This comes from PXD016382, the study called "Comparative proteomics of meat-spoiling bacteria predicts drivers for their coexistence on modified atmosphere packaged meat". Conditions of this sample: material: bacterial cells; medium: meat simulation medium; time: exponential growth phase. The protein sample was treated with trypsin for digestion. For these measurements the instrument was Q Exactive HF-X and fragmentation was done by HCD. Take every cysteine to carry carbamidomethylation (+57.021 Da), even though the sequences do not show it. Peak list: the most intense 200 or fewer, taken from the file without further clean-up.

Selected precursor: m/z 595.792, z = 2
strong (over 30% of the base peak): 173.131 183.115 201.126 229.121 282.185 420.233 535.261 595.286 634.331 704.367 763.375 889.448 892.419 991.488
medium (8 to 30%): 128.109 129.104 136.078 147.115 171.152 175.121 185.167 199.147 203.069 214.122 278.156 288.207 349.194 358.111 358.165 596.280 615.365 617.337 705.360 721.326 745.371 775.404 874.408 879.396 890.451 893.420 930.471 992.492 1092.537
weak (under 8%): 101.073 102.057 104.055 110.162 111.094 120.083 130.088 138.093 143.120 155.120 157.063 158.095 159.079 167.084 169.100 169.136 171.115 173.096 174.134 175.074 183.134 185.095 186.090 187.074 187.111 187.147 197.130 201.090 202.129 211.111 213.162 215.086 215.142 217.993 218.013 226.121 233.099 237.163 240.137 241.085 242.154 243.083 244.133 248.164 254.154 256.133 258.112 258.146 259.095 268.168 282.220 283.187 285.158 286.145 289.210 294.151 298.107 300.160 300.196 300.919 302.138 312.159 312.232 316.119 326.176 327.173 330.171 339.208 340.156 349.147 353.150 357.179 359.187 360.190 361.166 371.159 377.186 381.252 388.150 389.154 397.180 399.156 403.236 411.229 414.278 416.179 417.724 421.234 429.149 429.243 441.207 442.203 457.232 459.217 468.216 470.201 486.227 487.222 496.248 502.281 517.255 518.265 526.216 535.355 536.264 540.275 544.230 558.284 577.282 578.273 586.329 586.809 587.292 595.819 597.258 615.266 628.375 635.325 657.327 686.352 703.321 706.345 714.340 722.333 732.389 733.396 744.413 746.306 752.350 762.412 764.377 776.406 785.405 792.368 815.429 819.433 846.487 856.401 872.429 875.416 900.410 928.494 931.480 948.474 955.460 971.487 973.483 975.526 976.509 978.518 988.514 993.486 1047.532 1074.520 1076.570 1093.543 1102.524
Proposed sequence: SDVNASVDDLR [0.90]
Modifications: none; Calculated monoisotopic mass: 1189.5575 Da; Matched intensity: 13%; From protein: Glycosyl hydrolase family 8 (CKN69_04595, A0A7Z8D0F1); Residues the ladder does not order: S1-D2
Peaks accounted for: 158.095 (y1-NH3); 175.074 (a2); 175.121 (y1); 203.069 (b2); 288.207 (y2); 289.210 (y2+i); 302.138 (b3); 399.156 (b4-NH3); 403.236 (y3); 416.179 (b4); 487.222 (b5); 518.265 (y4); 617.337 (y5); 686.352 (y6-H2O); 704.367 (y6); 775.404 (y7); 776.406 (y7+i); 872.429 (y8-NH3); 889.448 (y8); 890.451 (y8+i); 971.487 (y9-NH3); 988.514 (y9)
Another precursor seems to contribute: VVISAPASGDM[Oxidation]K, 2+, precursor 595.82. Ions: 147.115 (y1); 199.147 (b2); 294.151 (y2); 312.232 (b3); 721.326 (y7); 792.368 (y8); 879.396 (y9)